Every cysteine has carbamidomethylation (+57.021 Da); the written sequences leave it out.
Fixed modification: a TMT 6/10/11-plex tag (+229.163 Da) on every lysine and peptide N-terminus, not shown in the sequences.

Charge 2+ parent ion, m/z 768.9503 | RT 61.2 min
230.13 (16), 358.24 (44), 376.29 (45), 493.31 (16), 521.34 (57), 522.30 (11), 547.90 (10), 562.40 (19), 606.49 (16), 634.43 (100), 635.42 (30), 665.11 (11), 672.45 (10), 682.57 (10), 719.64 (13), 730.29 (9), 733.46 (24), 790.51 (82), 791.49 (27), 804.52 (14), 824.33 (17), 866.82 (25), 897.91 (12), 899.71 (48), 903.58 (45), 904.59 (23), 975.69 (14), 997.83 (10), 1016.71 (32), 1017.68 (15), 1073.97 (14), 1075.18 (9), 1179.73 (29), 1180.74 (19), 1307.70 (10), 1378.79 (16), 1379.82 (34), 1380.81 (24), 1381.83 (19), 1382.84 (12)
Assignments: y1 = 376.29; y2 = 562.40; y4 = 733.46; y5 = 790.51; y6 = 903.58; y7 = 1016.71; y8 = 1179.73; b1 = 358.24; b2 = 521.34; b3 = 634.43; b5 = 804.52; b7 = 975.69; a2 = 493.31; a3 = 606.49; b2 isotope = 522.30; b3 isotope = 635.42; y5 isotope = 791.49; y6 isotope = 904.59; y7 isotope = 1017.68; y8 isotope = 1180.74
Peptide call: QYLIGGNWK - 99%
Error: -0.4 ppm
Intensity explained: 67%
Backbone bonds with an ion: 7 of 8
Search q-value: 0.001
Measured neutral mass: 1535.886 Da

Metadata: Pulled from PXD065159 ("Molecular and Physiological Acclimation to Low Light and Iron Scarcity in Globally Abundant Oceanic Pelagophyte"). The sample analysed here came from Pelagomonas calceolata. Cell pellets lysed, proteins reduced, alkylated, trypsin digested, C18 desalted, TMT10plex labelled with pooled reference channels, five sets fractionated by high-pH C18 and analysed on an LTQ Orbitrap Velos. Recorded for this sample: strain: CCMP1756; material: cells; medium: Aquil synthetic seawater; mixed conditions: iron replete, deplete and resupply at high and low light, day and night, plus pooled reference; fraction: 10. The peptides come from proteins digested with trypsin. Recorded with CID fragmentation (instrument: LTQ Orbitrap Velos). Fragment tolerance: 0.5 m/z.